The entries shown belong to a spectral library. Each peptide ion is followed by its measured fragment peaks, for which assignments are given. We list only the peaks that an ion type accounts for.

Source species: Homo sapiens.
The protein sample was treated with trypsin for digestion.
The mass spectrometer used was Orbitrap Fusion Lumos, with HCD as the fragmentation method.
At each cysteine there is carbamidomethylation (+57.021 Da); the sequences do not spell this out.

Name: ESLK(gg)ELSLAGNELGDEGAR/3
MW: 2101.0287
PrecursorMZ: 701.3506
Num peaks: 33
173.128 7 int SL-CO
199.071 5 b2-H2O
201.123 9 int SL
215.139 38 int EL-CO
243.135 8 int EL
244.093 7 int NE
301.115 6 int GNE
303.178 14 y3
312.156 8 b3-H2O
414.206 5 y4-H2O
432.220 24 y4
443.250 8 int ELSL
485.269 6 int LK(gg)E
547.248 12 y5
554.288 10 b4-H2O
572.293 14 b4
604.268 100 y6
683.333 6 b5-H2O
684.344 9 b12-H2O^2
717.351 67 y7
814.423 10 b6
828.392 7 y8-H2O
846.396 25 y8
883.450 11 b7-H2O
901.460 10 b7
960.436 17 y9
996.537 7 b8-H2O
1000.431 18 y10-NH3
1014.538 7 b8
1017.456 50 y10
1071.464 10 y11-NH3
1085.574 6 b9
1088.495 26 y11
Estimated confidence: 0.99